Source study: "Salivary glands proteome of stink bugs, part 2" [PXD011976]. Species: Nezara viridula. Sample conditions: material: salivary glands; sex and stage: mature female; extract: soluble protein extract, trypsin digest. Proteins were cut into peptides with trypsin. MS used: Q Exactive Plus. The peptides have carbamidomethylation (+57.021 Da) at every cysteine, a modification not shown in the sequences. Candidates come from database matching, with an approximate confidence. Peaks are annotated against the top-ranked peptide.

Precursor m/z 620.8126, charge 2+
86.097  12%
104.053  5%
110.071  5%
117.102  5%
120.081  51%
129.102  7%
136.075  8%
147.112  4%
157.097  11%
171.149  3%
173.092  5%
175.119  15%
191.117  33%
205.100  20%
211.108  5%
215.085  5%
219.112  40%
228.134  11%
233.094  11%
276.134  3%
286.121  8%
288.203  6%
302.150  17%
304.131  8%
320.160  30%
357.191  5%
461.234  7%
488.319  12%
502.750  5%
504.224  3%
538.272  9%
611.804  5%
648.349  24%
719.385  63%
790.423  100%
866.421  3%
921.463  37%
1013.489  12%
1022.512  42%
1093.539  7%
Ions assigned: y1+ +R = 175.119; y2+ +L = 288.203; y4+ +TV = 488.319; y5+ +C = 648.349; y6+ +A = 719.385; y7+ +A = 790.423; y8+ +M = 921.463; y8++ = 461.234; y9+ +T = 1022.512; y10+ +A = 1093.539; b2+ +FA = 219.112; b3+ +T = 320.160; y9-H2O++ = 502.750; y10-H2O++ = 538.272; b3-H2O+ = 302.150; b5-H2O+ = 504.224; a2+ = 191.117; prec-H2O++ = 611.804; int. AT = 173.092; int. TM-CO = 205.100; int. TM-H2O = 215.085; int. TM = 233.094; int. ATM-H2O = 286.121; int. ATM = 304.131; immonium L/I = 86.097; immonium M = 104.053; immonium F = 120.081
Sequences that fit:
- FATMAACTVLR: very strong
Modified residues: only the fixed ones
Elemental formula: C53H89N15O15S2
Calculated mass: 1239.6104 Da
Precursor mass error: +0.2 ppm
Matched intensity: 87%
Bond coverage: 9 of 10
From protein: T-complex protein 1 subunit theta (NEZAVI_LOCUS10842, A0A9P0MSR5)
Position in protein: 512-522
Species: Nezara viridula
Observed mass: 1239.611 Da
Stretches of unproven order: T8-V9